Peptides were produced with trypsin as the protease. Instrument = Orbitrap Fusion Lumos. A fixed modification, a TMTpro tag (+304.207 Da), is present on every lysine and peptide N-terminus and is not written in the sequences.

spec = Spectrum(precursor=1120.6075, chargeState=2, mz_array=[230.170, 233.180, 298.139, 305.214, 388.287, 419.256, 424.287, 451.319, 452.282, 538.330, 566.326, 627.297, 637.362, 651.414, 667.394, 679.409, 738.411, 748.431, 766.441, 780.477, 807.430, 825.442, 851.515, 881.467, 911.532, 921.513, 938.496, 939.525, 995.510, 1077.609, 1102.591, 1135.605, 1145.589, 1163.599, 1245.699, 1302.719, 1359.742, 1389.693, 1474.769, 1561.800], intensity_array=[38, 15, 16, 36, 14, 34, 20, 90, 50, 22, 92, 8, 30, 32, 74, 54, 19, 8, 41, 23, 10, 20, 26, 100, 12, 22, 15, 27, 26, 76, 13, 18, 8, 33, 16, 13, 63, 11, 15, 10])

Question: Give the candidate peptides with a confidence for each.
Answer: FNISN[Deamidated]GGPAPEAITDK
Confidence: almost certain

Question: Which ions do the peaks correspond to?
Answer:
- y1, 451.319
- y3, 667.394
- y4, 780.477
- y5, 851.515
- y7, 1077.609
- y9, 1245.699
- y10, 1302.719
- y11, 1359.742
- y12, 1474.769
- y13, 1561.800
- b1, 452.282
- b2, 566.326
- b3, 679.409
- b4, 766.441
- b5, 881.467
- b6, 938.496
- b7, 995.510
- b9, 1163.599
- b11, 1389.693
- b4-H2O, 748.431
- b9-H2O, 1145.589
- a1, 424.287
- a2, 538.330
- a3, 651.414
- a9, 1135.605
- APE internal, 298.139
- PEAITD internal, 627.297
- cleaved tag, 305.214